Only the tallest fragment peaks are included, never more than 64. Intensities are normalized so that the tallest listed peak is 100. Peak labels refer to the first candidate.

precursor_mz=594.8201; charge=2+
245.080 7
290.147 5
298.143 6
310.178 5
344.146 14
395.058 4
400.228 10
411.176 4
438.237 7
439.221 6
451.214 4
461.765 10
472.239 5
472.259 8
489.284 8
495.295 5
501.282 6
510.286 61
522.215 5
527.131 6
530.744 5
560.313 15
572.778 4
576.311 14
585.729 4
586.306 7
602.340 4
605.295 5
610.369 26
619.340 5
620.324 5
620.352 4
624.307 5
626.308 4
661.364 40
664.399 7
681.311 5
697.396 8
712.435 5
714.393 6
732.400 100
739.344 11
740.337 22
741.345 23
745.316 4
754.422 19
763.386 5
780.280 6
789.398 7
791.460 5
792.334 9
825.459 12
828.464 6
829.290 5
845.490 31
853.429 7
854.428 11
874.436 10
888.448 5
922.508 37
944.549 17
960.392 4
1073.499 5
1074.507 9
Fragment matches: y4 489.284, y5 560.313, y6 661.364, y7 732.400, y8 845.490, y9 944.549, b2 245.080, b3 344.146, y4-NH3 472.259, y7-H2O 714.393, y8-NH3 828.464, b4-H2O 439.221, precursor-NH3(2+) 586.306
Proposed peptide: EDVIATANLSR, probability 99%
Modified residues: none | Formula: C49H85N15O19 | Explained intensity: 36% | Backbone bonds with an ion: 6 of 10 | Termini: one end was not made by the enzyme

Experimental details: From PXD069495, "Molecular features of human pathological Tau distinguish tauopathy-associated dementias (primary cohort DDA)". The sample analysed here came from Homo sapiens. Sample details: material: cerebral cortex; clinical group: Alzheimer disease; extract: sarkosyl-insoluble fraction. The protease used was trypsin. Instrument: timsTOF Pro.